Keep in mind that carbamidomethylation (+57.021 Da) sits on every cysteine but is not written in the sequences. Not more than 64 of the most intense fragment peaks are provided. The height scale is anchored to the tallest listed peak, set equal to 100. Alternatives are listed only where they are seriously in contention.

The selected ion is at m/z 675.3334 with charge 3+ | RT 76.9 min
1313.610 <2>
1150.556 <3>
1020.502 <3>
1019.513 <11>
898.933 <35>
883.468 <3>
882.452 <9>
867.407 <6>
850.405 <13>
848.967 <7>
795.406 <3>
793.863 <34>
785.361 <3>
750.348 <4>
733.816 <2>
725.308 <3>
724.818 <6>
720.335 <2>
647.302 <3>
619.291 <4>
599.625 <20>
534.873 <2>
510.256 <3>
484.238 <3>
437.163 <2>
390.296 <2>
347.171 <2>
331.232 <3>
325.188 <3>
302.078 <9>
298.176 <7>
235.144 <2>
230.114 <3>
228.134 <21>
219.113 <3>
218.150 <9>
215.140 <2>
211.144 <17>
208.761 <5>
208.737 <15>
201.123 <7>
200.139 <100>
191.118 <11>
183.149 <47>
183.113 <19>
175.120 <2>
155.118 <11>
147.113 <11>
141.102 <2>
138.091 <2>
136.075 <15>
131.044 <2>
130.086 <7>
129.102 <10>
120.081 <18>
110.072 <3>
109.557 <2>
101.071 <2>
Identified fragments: 147.11 y1+ +K; 218.15 y2+ +A; 331.23 y3+ +L; 298.18 y5++ +YT; 882.45 y8+ +SEA; 1019.51 y9+ +H; 510.26 y9++; 1150.56 y10+ +M; 1313.61 y11+ +Y; 750.35 y13++ +GE; 793.86 y14++ +S; 850.41 y15++ +I; 898.93 y16++ +P; 599.63 y16+++; 228.13 b2+ +NL; 325.19 b3+ +P; 129.10 y1-H2O+; 130.09 y1-NH3+; 201.12 y2-NH3+; 200.14 a2+; 183.15 int. LP-CO; 211.14 int. LP; 215.14 int. TL; 484.24 int. PISGE; 647.30 int. PISGEY; 110.07 immonium H; 136.08 immonium Y
Assignment: NLPISGEYMHSEAYTLAK (99%)
Modified residues: none
Chemical formula: C90H138N22O29S
Calculated monoisotopic mass: 2022.9721 Da
Precursor mass error: +3.1 ppm
Bonds covered: 12 of 17
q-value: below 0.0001
Protein: Quinone-dependent D-lactate dehydrogenase (dld, A0A3Q8CZ26)
Protein positions: 292-309
Protein's organism: Liquorilactobacillus hordei
Neutral mass: 2022.978 Da
Stretches of unproven order: N1-L2, G6-E7, S11-A13, Y14-T15

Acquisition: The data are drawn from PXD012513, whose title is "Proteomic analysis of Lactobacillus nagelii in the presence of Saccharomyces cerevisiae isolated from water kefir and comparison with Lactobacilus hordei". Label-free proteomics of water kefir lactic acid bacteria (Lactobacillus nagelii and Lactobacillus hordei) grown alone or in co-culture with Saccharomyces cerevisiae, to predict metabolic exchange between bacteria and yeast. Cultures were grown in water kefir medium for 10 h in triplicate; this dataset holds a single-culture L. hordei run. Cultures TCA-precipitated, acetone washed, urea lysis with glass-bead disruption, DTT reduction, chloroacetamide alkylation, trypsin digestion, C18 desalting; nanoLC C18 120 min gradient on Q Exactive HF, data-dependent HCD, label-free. Sample conditions: organism: Liquorilactobacillus hordei; strain: TMW 1.1822; material: whole culture cells; treatment: none (single culture); time: 10 hour; medium: water kefir medium. The enzyme used for digestion was trypsin. How were the spectra acquired? On Q Exactive HF, using HCD.